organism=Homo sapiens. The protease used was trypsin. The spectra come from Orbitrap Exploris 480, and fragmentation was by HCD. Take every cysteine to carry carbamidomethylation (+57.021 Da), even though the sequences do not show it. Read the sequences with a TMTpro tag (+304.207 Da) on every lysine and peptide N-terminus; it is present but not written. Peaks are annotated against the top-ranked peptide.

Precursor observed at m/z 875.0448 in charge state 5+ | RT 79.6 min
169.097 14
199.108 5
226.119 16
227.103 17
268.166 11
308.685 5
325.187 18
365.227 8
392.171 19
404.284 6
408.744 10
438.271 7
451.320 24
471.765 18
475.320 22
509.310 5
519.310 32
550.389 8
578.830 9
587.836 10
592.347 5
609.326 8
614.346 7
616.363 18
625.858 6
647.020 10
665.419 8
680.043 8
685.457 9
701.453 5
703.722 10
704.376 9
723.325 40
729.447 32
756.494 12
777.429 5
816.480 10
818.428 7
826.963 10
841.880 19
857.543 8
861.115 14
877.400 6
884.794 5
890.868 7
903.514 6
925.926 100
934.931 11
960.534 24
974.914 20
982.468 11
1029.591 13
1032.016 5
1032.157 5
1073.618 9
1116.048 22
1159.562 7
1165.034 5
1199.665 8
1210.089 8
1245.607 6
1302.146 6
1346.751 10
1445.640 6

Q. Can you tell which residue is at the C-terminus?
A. Arginine, symbol R.

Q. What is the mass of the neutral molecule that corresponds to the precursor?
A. 4370.188 Da, calculated as (m/z − 1.00728) × 5.

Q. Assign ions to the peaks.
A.
m/z 392.171: y3 +CGR
m/z 1445.640: y12
m/z 723.325: y12++
m/z 890.868: y15++ +PAS[Phospho]
m/z 974.914: y17++ +PA
m/z 1165.034: y21++
m/z 404.284: b1 +V
m/z 519.310: b2 +D
m/z 616.363: b3 +P
m/z 729.447: b4 +I
m/z 816.480: b5 +S
m/z 903.514: b6 +S
m/z 960.534: b7 +G
m/z 1073.618: b8 +L
m/z 1346.751: b11 +TAT
m/z 841.880: y15-H3PO4++
m/z 877.400: y16-H3PO4++
m/z 925.926: y17-H3PO4++
m/z 982.468: y18-H3PO4++
m/z 1116.048: y21-H3PO4++
m/z 1159.562: y22-H3PO4++
m/z 1210.089: y23-H3PO4++
m/z 1245.607: y24-H3PO4++
m/z 1302.146: y25-H3PO4++
m/z 701.453: a4
m/z 169.097: PA internal
m/z 199.108: TP internal
m/z 226.119: PQ internal
m/z 268.166: PAV internal
m/z 325.187: PQV internal
m/z 438.271: PQVL internal
m/z 509.310: PQVLA internal

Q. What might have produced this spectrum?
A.
- VDPISSGLTATPQVLATSPAVLPAPAS[Phospho]PPRPFSCPDCGR, 99%

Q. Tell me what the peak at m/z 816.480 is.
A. At m/z 816.480: b5, corresponding to the first 5 residues (VDPIS), charge 1+.